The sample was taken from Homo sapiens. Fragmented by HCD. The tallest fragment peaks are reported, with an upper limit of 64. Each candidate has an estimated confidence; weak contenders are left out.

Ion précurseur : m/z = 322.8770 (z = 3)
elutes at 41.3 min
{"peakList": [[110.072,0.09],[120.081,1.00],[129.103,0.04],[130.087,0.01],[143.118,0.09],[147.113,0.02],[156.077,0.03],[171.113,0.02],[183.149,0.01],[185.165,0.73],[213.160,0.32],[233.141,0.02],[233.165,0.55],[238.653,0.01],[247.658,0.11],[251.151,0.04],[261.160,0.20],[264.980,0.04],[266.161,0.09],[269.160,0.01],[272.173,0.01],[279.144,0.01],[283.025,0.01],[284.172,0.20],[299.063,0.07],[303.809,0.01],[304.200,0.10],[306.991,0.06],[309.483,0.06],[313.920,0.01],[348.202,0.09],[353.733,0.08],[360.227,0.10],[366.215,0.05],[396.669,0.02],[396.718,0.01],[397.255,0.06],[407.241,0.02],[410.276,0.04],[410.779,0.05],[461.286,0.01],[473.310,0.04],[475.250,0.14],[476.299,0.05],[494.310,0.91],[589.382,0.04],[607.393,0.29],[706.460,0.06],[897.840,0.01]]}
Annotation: 147.113 = y1 +K, 284.172 = y2 +H, 397.255 = y3 +L, 494.310 = y4 +P, 247.658 = y4++, 607.393 = y5 +L, 304.200 = y5++, 706.460 = y6 +V, 353.733 = y6++, 410.276 = y7++ +L, 261.160 = b2 +FL, 360.227 = b3 +V, 473.310 = b4 +L, 129.103 = y1-H2O, 130.087 = y1-NH3, 266.161 = y2-H2O, 476.299 = y4-H2O, 233.165 = a2, 185.165 = int LV-CO, 213.160 = int LV, 251.151 = int LH, 348.202 = int PLH, 461.286 = int LPLH, 110.072 = imm. H, 120.081 = imm. F
Peptide call: FLVLPLHK
Est. probability: 99%
PTMs: none
Share of listed intensity explained: 86%
Bond coverage: 7 of 7
Organism: Homo sapiens
Residues the ladder does not order: none